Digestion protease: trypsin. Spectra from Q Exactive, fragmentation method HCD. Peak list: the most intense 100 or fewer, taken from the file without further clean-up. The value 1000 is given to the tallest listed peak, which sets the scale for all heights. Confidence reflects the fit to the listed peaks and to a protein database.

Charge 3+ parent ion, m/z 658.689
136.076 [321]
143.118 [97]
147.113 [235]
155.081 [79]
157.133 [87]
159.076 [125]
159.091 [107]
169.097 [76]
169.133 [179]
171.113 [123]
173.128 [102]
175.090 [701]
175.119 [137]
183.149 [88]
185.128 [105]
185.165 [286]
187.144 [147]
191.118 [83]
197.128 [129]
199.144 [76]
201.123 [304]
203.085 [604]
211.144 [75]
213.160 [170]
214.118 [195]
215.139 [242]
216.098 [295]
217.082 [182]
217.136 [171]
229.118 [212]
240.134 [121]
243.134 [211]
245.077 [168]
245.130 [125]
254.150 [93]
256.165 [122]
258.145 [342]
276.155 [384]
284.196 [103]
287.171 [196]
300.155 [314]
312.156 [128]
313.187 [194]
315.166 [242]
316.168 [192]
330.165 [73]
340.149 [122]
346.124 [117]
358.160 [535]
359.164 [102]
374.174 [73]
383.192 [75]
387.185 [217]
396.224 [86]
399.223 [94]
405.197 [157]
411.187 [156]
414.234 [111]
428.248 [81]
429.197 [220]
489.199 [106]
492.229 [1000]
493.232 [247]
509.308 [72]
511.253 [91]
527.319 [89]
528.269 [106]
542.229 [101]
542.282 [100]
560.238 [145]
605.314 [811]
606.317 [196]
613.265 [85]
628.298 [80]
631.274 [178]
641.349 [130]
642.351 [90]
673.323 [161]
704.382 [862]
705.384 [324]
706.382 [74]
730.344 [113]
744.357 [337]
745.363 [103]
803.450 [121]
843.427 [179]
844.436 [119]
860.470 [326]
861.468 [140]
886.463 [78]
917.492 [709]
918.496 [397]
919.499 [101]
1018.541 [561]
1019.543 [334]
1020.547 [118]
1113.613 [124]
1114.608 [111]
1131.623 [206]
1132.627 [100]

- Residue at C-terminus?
  That is lysine (K).

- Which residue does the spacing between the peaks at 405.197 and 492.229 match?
  The gap comes to 87.032. The residue that fits is serine (S), residue mass 87.032.

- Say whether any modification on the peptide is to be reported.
  No modifications to list.

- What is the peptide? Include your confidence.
  AMLEDIAVLTGGVVISEEK, probability 0.99

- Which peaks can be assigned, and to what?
    147.113 y1
  276.155 y2
  405.197 y3
  492.229 y4
  605.314 y5
  704.382 y6
  803.450 y7
  860.470 y8
  917.492 y9
  1018.541 y10
  1131.623 y11
  203.085 b2
  560.238 b5
  673.323 b6
  744.357 b7
  843.427 b8
  258.145 y2-H2O
  387.185 y3-H2O
  1113.613 y11-H2O
  542.229 b5-H2O
  175.090 a2
  143.118 int. AV-CO
  157.133 int. IA-CO
  159.076 int. TG
  171.113 int. AV
  173.128 int. IS-CO
  185.128 int. IA
  185.165 int. VL-CO
  187.144 int. LT-CO
  197.128 int. LT-H2O
  199.144 int. VV
  201.123 int. IS
  213.160 int. VL
  214.118 int. GGV
  215.139 int. LT
  216.098 int. TGG
  217.082 int. SE
  217.136 int. ML-CO
  229.118 int. DI
  243.134 int. LE
  245.077 int. ED
  245.130 int. ML
  256.165 int. GVV
  284.196 int. IAV
  300.155 int. DIA
  312.156 int. ISE-H2O
  313.187 int. GGVV
  315.166 int. TGGV
  330.165 int. ISE
  340.149 int. LED-H2O
  346.124 int. SEE
  358.160 int. LED
  374.174 int. MLE
  399.223 int. DIAV
  429.197 int. EDIA
  489.199 int. MLED
  359.164 int. LED M+1
  493.232 y4 M+1
  606.317 y5 M+1
  705.384 y6 M+1
  706.382 y6 M+2
  745.363 b7 M+1
  844.436 b8 M+1
  861.468 y8 M+1
  918.496 y9 M+1
  919.499 y9 M+2
  1019.543 y10 M+1
  1020.547 y10 M+2
  1114.608 y11-H2O M+1
  1132.627 y11 M+1

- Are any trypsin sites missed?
  There are none.

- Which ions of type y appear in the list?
  y1, y2, y3, y4, y5, y6, y7, y8, y9, y10 and y11.

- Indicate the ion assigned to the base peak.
  The m/z 492.229 peak is y4, meaning the last 4 residues (SEEK), charge 1+.

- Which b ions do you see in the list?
  b2, b5, b6, b7 and b8.